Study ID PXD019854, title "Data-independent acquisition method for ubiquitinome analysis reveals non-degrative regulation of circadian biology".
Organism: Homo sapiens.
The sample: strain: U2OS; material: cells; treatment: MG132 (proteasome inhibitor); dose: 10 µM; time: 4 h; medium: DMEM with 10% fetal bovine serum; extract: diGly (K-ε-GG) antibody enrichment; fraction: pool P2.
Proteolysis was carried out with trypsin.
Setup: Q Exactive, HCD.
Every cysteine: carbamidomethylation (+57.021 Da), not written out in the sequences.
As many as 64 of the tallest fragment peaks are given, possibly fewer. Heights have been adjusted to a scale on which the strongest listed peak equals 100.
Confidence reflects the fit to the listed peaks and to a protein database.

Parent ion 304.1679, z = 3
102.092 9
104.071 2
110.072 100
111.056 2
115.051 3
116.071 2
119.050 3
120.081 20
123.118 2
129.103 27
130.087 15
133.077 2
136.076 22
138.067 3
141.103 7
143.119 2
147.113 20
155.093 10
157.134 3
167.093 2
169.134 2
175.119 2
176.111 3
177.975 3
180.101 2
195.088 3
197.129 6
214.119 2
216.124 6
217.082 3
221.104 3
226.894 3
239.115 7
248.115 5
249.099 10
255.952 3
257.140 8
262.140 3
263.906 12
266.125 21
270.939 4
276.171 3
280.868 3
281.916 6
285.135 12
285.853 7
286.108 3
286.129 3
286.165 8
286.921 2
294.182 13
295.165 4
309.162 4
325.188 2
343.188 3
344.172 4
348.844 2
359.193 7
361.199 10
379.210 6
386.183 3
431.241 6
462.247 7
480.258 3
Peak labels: 147.11 (y1+ +K); 294.18 (y2+ +F); 431.24 (y3+ +H); 216.12 (y3++); 266.13 (b2+ +HQ); 379.21 (b3+ +L); 480.26 (b4+ +T); 309.16 (b5++ +H); 129.10 (y1-H2O+); 130.09 (y1-NH3+); 276.17 (y2-H2O+); 248.12 (b2-H2O+); 249.10 (b2-NH3+); 361.20 (b3-H2O+); 462.25 (b4-H2O+); 221.10 (int TH-H2O); 239.12 (int TH); 257.14 (int HF-CO); 285.14 (int HF); 386.18 (int THF); 110.07 (immonium H); 120.08 (immonium F)
Interpretation: HQLTHFK (0.99)
Formula: C42H63N13O10; Mass error: -0.2 ppm; Cleavages seen: 5 of 6; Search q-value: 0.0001; Source protein: Zinc finger protein 770 (ZNF770, Q6IQ21)